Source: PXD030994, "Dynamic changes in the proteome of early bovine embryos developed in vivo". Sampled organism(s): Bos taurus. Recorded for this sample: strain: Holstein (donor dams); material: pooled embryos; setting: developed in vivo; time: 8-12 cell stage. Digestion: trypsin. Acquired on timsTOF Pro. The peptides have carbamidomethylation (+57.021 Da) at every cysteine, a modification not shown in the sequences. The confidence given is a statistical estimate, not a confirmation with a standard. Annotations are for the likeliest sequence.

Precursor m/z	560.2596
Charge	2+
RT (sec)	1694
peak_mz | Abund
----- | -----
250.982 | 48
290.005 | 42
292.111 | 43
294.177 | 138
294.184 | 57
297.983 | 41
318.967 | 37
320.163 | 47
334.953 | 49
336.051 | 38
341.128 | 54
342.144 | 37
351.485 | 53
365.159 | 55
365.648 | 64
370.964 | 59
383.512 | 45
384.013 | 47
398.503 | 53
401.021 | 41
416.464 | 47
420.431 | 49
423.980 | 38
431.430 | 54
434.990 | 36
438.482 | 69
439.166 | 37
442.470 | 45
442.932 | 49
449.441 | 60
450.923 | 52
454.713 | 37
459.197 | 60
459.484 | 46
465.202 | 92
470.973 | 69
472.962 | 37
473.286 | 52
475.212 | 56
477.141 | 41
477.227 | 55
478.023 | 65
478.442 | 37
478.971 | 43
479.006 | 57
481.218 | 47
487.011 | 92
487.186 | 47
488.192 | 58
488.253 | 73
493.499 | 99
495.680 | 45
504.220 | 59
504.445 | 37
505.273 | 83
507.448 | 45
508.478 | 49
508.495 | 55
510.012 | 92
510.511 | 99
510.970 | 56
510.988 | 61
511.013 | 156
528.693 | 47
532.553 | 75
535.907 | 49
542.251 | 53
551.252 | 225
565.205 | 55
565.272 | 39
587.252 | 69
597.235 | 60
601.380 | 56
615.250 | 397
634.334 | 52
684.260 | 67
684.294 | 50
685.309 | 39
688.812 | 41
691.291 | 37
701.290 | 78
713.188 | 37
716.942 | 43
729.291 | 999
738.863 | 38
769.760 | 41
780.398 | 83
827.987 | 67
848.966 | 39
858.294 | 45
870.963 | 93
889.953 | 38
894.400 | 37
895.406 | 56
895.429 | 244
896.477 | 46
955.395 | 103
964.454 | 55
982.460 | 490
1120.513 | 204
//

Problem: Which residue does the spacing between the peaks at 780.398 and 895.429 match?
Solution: A difference of 115.031 is observed; it matches aspartate (D), residue mass 115.027.

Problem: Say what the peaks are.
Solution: 729.291: b6, 982.460: y8, 615.250: b5, 895.429: y7, 551.252: p-H2O++, 955.395: b8-H2O, 505.273: y4, 780.398: y6, 488.253: y4-NH3, 587.252: a5, 597.235: b5-H2O, 459.197: a4, 294.184: y2, 964.454: y8-H2O, 487.186: b4

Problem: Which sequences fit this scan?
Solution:
1. HSDFQNPFK | 99%